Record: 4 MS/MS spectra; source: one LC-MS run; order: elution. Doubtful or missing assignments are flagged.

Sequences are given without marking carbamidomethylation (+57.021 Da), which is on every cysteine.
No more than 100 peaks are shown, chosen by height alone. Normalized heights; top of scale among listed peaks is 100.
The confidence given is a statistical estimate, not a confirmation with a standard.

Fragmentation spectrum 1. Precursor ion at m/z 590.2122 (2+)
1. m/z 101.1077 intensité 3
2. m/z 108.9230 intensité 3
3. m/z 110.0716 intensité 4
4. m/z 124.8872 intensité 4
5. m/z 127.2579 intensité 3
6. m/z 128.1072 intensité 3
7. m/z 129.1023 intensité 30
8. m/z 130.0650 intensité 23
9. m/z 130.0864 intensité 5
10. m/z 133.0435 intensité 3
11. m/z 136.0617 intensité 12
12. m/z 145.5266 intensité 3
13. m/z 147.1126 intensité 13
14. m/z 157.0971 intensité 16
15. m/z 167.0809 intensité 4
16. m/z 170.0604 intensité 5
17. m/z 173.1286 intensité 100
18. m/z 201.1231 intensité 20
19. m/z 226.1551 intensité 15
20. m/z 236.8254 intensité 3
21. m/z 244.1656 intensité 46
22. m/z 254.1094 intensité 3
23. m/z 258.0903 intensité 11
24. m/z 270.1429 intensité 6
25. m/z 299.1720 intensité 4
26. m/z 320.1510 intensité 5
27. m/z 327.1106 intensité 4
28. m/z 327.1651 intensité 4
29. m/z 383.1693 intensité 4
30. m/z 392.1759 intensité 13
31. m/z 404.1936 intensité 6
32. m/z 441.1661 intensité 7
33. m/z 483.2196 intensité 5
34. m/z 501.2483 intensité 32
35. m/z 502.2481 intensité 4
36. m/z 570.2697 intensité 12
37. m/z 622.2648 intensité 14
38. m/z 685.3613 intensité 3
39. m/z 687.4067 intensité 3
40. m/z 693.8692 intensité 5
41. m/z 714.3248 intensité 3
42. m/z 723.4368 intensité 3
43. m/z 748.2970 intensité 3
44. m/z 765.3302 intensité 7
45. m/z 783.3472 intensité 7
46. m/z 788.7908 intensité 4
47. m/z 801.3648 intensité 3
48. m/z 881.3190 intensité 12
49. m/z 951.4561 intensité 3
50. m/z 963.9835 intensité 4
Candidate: SLS[Phospho]GSS[Phospho]PCPK
Estimated probability: 90%
Close rivals: SLS[Phospho]GS[Phospho]SPCPK 5%
The fragments leave the site open.
Chemical formula: C41H72N12O22P2S
Monoisotopic mass: 1178.4080 Da
Mass error: +1.6 ppm
Source protein: Serine/arginine repetitive matrix protein 2 (SRRM2, Q9UQ35)
Protein positions: 778-787
Assignments (top candidate): 147.1126 -> y(1) | 244.1656 -> y(2) | 404.1936 -> y(3) | 501.2483 -> y(4) | 201.1231 -> b(2) | 129.1023 -> y(1)-H2O | 130.0864 -> y(1)-NH3 | 226.1551 -> y(2)-H2O | 570.2697 -> y(5)-H3PO4 | 714.3248 -> y(7)-H3PO4 | 881.3190 -> y(8)-H3PO4 | 441.1661 -> y(8)-H3PO4²⁺ | 270.1429 -> b(3)-H3PO4 | 327.1651 -> b(4)-H3PO4 | 173.1286 -> a(2) | 258.0903 -> int(PC) | 101.1077 -> imm. K | 133.0435 -> imm. C(cam) | 502.2481 -> y(4) 13C

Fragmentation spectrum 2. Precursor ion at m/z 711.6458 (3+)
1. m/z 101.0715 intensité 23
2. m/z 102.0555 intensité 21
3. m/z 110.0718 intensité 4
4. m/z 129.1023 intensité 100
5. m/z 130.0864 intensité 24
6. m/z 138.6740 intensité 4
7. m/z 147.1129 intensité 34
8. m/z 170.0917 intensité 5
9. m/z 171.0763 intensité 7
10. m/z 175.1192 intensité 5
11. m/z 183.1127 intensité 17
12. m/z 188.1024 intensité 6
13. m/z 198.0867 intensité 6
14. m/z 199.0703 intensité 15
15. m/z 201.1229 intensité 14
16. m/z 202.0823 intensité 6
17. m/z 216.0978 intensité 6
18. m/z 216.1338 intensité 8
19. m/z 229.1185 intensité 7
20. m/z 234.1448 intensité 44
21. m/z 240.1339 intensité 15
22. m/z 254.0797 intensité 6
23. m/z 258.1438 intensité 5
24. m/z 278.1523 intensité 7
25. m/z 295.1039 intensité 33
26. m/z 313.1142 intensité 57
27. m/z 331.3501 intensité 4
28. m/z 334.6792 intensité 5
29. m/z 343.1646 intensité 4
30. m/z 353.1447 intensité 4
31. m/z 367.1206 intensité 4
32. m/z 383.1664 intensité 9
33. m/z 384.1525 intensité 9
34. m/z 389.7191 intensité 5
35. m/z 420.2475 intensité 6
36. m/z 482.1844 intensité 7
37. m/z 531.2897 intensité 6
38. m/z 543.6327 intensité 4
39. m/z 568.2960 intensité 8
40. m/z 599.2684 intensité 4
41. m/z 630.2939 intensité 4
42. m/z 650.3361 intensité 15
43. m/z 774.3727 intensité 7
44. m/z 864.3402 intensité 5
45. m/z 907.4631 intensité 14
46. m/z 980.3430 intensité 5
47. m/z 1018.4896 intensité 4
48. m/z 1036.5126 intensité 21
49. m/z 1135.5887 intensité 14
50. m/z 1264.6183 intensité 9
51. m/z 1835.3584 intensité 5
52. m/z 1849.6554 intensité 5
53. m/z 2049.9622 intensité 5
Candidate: QSNASS[Phospho]DVEVEEKETSVSK
Estimated probability: 90%
Close rivals: QSNAS[Phospho]SDVEVEEKETSVSK 10%
The fragments leave the site open.
Chemical formula: C82H138N23O41P
Monoisotopic mass: 2131.9158 Da
Mass error: -0.1 ppm
Source protein: PC4 and SFRS1-interacting protein (PSIP1, O75475)
Protein positions: 101-119
Assignments (top candidate): 147.1129 -> y(1) | 234.1448 -> y(2) | 420.2475 -> y(4) | 650.3361 -> y(6) | 389.7191 -> y(7)²⁺ | 1036.5126 -> y(9) | 1135.5887 -> y(10) | 568.2960 -> y(10)²⁺ | 1264.6183 -> y(11) | 216.0978 -> b(2) | 129.1023 -> y(1)-H2O | 130.0864 -> y(1)-NH3 | 216.1338 -> y(2)-H2O | 774.3727 -> y(14)-H3PO4²⁺ | 198.0867 -> b(2)-H2O | 199.0703 -> b(2)-NH3 | 313.1142 -> b(3)-NH3 | 383.1664 -> b(4)-H2O | 384.1525 -> b(4)-NH3 | 980.3430 -> b(9)-H2O | 101.0715 -> a(1) | 188.1024 -> a(2) | 201.1229 -> int(VE-CO) | 202.0823 -> int(SN) | 229.1185 -> int(VE) | 240.1339 -> int(EK-H2O) | 258.1438 -> int(EK) | 102.0555 -> imm. E

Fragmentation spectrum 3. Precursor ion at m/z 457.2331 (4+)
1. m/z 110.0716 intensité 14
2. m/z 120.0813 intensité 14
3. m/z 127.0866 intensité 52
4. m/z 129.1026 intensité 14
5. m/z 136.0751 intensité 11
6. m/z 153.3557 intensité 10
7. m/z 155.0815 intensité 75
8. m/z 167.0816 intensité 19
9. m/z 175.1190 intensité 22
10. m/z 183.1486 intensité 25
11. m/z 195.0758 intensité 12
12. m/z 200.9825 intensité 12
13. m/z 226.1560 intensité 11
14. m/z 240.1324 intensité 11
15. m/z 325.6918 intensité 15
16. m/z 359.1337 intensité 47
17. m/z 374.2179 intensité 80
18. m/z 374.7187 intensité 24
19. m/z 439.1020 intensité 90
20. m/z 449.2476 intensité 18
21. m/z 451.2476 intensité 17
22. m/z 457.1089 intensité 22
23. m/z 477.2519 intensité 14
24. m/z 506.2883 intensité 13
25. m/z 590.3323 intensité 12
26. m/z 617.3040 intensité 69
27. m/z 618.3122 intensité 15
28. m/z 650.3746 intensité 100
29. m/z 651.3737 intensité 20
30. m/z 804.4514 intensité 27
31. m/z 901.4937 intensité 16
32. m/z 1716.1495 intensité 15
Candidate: AS[Phospho]PPPQGPLPGPPGALHR
Estimated probability: 90%
Chemical formula: C79H125N24O24P
Monoisotopic mass: 1824.9036 Da
Mass error: -0.2 ppm
Source protein: OTU domain-containing protein 5 (OTUD5, Q96G74)
Protein positions: 63-80
Assignments: 175.1190 -> y(1) | 650.3746 -> y(6) | 325.6918 -> y(6)²⁺ | 374.2179 -> y(7)²⁺ | 804.4514 -> y(8) | 901.4937 -> y(9) | 451.2476 -> y(9)²⁺ | 617.3040 -> b(7)-H3PO4 | 127.0866 -> int(GP-CO) | 155.0815 -> int(GP) | 590.3323 -> int(PPQGPL) | 110.0716 -> imm. H | 374.7187 -> y(7)²⁺ 13C | 618.3122 -> b(7)-H3PO4 13C | 651.3737 -> y(6) 13C

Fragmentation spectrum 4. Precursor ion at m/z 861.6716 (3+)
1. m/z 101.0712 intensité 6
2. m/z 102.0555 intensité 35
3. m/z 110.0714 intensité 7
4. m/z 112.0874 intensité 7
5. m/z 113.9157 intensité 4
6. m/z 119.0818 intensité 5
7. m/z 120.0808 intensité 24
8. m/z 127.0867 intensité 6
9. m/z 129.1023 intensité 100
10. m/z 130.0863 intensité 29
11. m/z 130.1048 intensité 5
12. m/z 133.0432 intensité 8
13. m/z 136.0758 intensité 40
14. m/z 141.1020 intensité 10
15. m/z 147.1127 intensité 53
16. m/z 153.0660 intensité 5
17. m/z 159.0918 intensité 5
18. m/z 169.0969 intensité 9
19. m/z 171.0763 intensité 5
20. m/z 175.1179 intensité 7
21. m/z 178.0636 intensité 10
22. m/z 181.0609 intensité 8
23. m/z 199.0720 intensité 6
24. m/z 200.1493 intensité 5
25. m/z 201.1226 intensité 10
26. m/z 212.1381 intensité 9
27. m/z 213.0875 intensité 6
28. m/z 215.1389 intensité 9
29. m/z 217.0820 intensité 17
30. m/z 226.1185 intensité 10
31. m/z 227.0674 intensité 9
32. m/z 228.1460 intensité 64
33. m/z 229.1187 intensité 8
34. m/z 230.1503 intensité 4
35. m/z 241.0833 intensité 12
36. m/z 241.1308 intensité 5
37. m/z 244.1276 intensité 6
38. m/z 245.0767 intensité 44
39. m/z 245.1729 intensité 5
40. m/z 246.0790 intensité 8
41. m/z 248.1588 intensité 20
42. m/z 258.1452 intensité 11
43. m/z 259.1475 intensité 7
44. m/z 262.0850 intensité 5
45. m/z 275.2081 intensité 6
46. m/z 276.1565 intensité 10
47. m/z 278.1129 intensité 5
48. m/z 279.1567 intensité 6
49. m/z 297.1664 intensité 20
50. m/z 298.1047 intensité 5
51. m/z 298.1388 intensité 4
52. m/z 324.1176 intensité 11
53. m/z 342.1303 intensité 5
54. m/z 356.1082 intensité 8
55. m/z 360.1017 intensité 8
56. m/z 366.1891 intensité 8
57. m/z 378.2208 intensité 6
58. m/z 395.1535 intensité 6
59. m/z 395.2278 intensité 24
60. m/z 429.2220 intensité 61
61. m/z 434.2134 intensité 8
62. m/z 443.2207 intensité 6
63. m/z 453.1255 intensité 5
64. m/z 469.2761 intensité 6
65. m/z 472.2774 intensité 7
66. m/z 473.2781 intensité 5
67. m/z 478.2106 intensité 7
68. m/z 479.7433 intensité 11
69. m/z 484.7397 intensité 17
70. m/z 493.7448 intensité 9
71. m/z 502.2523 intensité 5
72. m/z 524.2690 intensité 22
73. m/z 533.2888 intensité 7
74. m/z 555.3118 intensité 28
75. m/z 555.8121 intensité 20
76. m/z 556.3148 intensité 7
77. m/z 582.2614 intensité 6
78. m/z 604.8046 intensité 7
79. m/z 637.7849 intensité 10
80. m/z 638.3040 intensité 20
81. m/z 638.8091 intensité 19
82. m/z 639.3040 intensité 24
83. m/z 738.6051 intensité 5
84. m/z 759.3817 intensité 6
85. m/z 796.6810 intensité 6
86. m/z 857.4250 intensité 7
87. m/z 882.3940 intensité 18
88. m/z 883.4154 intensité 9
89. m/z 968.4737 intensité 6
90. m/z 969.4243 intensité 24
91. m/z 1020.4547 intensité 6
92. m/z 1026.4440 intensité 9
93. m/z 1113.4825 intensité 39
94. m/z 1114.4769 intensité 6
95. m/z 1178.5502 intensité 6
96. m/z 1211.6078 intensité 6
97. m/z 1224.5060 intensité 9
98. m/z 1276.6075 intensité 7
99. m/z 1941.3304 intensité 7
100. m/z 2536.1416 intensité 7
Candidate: RAS[Phospho]S[Phospho]KGGGGYTCQSGSGWDEFTK
Estimated probability: 30%
Close rivals: RAS[Phospho]SKGGGGY[Phospho]TCQSGSGWDEFTK 25%; RASS[Phospho]KGGGGY[Phospho]TCQSGSGWDEFTK 15%; RAS[Phospho]SKGGGGYT[Phospho]CQSGSGWDEFTK 15%
The fragments leave the site open.
Source protein: Desmoplakin (DSP, P15924)
Protein positions: 163-185
Assignments (top candidate): 147.1127 -> y(1) | 248.1588 -> y(2) | 395.2278 -> y(3) | 524.2690 -> y(4) | 639.3040 -> y(5) | 882.3940 -> y(7) | 969.4243 -> y(8) | 1026.4440 -> y(9) | 1113.4825 -> y(10) | 228.1460 -> b(2) | 129.1023 -> y(1)-H2O | 130.0863 -> y(1)-NH3 | 230.1503 -> y(2)-H2O | 1224.5060 -> y(11)-NH3 | 297.1664 -> b(3)-H3PO4 | 200.1493 -> a(2) | 278.1129 -> int(GGY) | 101.0712 -> imm. Q | 102.0555 -> imm. E | 112.0874 -> imm. R-NH3 | 120.0808 -> imm. F | 133.0432 -> imm. C(cam) | 136.0758 -> imm. Y | 159.0918 -> imm. W | 130.1048 -> y(1)-H2O 13C | 1114.4769 -> y(10) 13C

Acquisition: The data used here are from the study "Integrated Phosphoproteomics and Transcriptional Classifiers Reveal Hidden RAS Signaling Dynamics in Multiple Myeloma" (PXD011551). Sampled organism(s): Homo sapiens. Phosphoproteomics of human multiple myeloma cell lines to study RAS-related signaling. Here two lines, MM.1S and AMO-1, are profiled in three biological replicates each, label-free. Sample conditions: health: multiple myeloma; strain: MM.1S; extract: phosphopeptide enrichment (Fe3+-IMAC). The protease used was trypsin. The peptide ions were fragmented by HCD; the mass spectrometer was Q Exactive Plus.